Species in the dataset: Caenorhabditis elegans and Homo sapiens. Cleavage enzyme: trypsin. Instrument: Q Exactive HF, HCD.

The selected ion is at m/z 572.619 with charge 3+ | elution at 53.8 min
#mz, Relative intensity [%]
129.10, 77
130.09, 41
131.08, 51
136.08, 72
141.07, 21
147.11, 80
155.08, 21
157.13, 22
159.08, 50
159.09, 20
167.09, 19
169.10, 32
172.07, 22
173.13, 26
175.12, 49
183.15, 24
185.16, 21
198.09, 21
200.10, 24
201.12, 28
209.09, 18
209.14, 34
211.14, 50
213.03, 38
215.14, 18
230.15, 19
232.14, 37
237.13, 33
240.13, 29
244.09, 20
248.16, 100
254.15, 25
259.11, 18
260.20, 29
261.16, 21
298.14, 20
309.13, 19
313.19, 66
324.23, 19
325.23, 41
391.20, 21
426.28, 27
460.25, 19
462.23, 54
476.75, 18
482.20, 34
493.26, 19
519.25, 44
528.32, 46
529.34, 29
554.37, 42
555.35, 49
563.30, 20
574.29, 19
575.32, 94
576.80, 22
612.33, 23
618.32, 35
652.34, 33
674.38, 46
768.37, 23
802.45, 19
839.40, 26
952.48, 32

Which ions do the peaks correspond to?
{"129.10": "y(1)-H2O+", "130.09": "y(1)-NH3+", "131.08": "a(2)+", "136.08": "immonium Y", "141.07": "b(2)-H2O+", "147.11": "y(1)+", "159.08": "b(2)+", "198.09": "b(3)-H2O+", "230.15": "y(2)-H2O+", "248.16": "y(2)+", "259.11": "internal SGN", "460.25": "y(4)+", "476.75": "y(8)++", "493.26": "internal IAH(+57.02)N", "574.29": "y(5)+", "576.80": "y(10)++", "612.33": "y(11)++", "768.37": "y(6)+", "839.40": "y(7)+", "952.48": "y(8)+"}

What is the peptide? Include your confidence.
- ASGNYATVIAH(+57.02)NPDTK, probability 90%

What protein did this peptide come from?
Large ribosomal subunit protein uL2 (rpl-8, Q9XVF7, Caenorhabditis elegans), residues 129 to 144.

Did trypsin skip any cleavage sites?
None were missed.